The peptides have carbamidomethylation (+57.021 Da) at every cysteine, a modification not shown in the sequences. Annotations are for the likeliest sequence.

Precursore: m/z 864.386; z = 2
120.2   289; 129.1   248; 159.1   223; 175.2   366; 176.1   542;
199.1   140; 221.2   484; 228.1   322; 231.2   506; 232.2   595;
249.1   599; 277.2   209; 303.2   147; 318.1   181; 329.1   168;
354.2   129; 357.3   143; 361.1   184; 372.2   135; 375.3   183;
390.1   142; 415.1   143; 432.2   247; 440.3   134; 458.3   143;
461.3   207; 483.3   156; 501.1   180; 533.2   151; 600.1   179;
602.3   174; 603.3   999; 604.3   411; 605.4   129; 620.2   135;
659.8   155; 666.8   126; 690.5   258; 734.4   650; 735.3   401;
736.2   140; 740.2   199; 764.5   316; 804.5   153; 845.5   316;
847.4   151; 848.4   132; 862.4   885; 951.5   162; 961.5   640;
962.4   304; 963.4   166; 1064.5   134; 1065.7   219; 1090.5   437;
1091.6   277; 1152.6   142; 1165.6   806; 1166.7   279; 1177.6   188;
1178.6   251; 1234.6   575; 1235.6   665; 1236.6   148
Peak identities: y1 +R (175.2), y2 +G (232.2), y3 +E (361.1), y4 +A (432.2), y6 +GN (603.3), y7 +M (734.4), y8 +Q (862.4), y9 +V (961.5), y10 +E (1090.5), y11 +S (1177.6), y12 +G (1234.6), b2 +FT (249.1), b2-H2O (231.2), b6-H2O (533.2), a2 (221.2), y6 13C (604.3), y7 13C (735.3), y9 13C (962.4), y10 13C (1091.6)
Leading candidate: FTSGTGSEVQMGNAEGR
How sure: firm, 99%
Other possibilities: none
Modifications: none
Formula: C69H110N22O28S
Calculated monoisotopic mass: 1726.7581 Da
Matched intensity: 48%
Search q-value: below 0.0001
Protein match: Diol/glycerol dehydratase large subunit domain-containing protein (MSMEI_1510, I7FGK5)
Position in protein: 270-286
Organism: Mycolicibacterium smegmatis

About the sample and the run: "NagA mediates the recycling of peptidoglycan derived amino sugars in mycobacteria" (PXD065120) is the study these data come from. The sample was sourced from Mycolicibacterium smegmatis. The peptides result from digestion with trypsin. Acquisition was done on Orbitrap Fusion. Fragment tolerance: 0.5 m/z.